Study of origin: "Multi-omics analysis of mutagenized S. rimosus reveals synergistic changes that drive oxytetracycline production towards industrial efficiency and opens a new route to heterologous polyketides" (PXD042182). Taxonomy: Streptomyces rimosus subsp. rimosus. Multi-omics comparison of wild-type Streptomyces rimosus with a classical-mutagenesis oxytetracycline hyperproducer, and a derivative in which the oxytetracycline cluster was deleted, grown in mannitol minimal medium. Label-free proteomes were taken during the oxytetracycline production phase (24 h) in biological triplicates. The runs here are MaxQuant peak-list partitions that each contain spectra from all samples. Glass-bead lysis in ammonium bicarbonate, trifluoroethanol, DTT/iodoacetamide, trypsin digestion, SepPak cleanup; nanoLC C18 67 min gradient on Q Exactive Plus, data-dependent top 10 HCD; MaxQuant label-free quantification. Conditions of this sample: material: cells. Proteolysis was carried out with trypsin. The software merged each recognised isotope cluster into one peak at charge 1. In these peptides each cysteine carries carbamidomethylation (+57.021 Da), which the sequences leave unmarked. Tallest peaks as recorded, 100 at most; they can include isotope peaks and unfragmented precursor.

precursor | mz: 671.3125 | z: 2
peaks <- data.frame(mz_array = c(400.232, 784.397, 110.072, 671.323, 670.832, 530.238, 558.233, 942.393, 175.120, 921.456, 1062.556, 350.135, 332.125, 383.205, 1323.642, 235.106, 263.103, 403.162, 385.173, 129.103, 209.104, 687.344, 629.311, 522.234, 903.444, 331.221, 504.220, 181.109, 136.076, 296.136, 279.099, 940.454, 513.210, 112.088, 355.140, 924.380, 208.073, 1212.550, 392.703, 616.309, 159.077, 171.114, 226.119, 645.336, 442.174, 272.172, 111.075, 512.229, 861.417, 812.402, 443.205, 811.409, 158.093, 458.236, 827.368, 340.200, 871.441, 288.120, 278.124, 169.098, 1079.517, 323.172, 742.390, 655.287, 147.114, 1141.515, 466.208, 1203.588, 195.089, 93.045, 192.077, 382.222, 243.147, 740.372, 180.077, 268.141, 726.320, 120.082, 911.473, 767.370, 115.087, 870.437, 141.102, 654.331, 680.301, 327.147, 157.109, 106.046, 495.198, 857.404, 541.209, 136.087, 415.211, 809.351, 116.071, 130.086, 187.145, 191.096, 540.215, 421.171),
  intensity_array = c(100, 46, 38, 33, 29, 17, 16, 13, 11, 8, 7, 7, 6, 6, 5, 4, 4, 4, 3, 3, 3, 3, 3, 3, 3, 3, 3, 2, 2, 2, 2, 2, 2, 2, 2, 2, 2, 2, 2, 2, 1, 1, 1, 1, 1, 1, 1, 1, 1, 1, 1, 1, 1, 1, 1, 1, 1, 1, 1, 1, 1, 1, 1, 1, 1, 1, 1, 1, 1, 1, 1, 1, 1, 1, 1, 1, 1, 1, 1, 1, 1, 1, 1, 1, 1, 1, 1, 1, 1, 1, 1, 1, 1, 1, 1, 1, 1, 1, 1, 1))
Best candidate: DFSAHPATDPGAR [99%]
Elemental formula: C57H84N18O20
Theoretical neutral mass: 1340.6109 Da
Error: -0.4 ppm
Backbone bonds with an ion: 9 of 12
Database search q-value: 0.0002
Species: Streptomyces rimosus
Peak assignments:
- 400.232: y4
- 784.397: y8
- 110.072: imm H
- 530.238: a5
- 558.233: b5
- 942.393: b9
- 175.120: y1
- 921.456: y9
- 350.135: b3
- 332.125: b3-18
- 383.205: y4-17
- 235.106: a2
- 263.103: b2
- 403.162: b4-18
- 385.173: int PATD
- 209.104: int AH
- 687.344: y7
- 903.444: y9-18
- 181.109: int AH-28
- 296.136: int SAH
- 112.088: imm R-17
- 924.380: b9-18
- 392.703: y8(2+)
- 616.309: y6
- 159.077: int SA
- 226.119: int PGA
- 111.075: imm H+i
- 443.205: int FSAH
- 158.093: y1-17
- 827.368: b8
- 288.120: int ATD
- 278.124: int SAH-18
- 169.098: int PA
- 1079.517: y11
- 655.287: b6
- 382.222: y4-18
- 726.320: b7
- 120.082: imm F
- 767.370: y8-17
- 141.102: int PA-28
- 157.109: y1-18
- 421.171: b4